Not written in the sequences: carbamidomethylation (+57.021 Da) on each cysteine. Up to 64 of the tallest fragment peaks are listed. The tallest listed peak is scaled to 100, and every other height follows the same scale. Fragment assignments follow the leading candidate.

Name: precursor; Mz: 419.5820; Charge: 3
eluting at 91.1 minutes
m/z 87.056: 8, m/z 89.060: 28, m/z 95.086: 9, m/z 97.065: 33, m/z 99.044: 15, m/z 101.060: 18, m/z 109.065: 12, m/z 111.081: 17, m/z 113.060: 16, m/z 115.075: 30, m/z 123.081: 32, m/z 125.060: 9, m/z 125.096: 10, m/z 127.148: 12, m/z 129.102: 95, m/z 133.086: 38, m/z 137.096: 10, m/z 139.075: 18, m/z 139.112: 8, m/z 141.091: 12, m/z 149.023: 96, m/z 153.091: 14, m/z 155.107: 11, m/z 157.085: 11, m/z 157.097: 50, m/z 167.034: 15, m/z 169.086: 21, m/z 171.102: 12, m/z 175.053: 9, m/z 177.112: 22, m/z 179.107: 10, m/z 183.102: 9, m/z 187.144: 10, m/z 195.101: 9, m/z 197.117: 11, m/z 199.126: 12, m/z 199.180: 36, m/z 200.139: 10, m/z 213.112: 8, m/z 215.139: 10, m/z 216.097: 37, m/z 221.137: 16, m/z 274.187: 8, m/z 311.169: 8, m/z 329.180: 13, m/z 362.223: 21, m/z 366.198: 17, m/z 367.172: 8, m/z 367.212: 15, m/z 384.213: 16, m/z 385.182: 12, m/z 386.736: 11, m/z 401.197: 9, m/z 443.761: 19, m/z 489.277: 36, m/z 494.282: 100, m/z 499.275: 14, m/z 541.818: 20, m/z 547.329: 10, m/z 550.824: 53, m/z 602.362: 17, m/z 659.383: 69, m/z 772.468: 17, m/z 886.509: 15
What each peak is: 87.056 imm N, 129.102 a1, 157.097 b1, 311.169 internal LTN-H2O, 329.180 internal LTN, 386.736 y7 2+, 443.761 y8 2+, 489.277 y4, 494.282 y9 2+, 541.818 y10-H2O 2+, 550.824 y10 2+, 602.362 y5, 659.383 y6, 772.468 y7, 886.509 y8
Best candidate: (+43.01)-LLTNLGLGERK
Confidence: 99%
Also possible: n/a
PTMs: carbamylation on the N-terminus
Explained intensity: 38%
Bonds covered: 7 of 10
Organism: Homo sapiens

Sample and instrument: Organism of origin: Homo sapiens. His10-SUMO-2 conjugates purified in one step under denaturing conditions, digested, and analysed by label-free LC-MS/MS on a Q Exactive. Protease: trypsin. Fragmentation: HCD.